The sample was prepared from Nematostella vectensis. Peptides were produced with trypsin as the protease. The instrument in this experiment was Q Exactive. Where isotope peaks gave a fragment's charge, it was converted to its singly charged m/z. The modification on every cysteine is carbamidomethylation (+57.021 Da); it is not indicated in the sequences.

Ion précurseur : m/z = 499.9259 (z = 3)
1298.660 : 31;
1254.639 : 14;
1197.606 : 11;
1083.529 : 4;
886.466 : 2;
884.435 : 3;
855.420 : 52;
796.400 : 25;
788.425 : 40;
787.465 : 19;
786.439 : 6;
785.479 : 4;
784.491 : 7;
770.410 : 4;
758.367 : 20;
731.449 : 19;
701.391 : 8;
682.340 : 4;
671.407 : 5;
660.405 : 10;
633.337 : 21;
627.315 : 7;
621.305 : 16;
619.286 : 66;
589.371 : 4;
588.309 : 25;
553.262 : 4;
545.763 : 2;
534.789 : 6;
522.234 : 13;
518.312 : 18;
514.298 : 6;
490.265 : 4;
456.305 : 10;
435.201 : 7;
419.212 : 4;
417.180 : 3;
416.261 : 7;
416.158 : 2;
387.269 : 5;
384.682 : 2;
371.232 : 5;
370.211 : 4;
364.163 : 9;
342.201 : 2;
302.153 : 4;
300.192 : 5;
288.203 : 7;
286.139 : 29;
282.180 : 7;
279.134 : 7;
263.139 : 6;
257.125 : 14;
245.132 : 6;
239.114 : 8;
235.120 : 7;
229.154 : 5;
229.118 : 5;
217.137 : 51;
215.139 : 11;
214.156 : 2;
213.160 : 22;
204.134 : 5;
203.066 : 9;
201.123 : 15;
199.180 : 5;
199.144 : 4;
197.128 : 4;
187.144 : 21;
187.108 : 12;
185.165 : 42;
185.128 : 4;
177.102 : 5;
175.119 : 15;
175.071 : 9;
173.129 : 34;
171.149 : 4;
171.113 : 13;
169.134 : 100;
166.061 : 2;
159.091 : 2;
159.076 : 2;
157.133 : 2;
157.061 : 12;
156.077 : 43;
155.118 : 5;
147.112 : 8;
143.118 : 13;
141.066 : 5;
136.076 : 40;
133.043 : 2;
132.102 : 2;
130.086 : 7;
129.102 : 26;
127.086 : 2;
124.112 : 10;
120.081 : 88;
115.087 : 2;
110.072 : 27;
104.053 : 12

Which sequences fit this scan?
LMGLDLPHGGHLTH, probability 99%

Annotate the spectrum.
* 104.053 = Imm-M
* 110.072 = Imm-H
* 156.077 = y1
* 217.137 = a2
* 239.114 = y2-H2O
* 245.132 = b2
* 257.125 = y2
* 286.139 = int GLD
* 302.153 = b3
* 342.201 = int LDL
* 370.211 = y3
* 417.180 = int MGLD
* 419.212 = y8-H2O 2+
* 621.305 = y6
* 627.315 = y12 2+
* 758.367 = y7
* 855.420 = y8
* 1083.529 = y10

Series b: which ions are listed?
b2 and b3.

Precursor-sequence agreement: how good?
The expected m/z is 499.9259, making the error 0.0 ppm.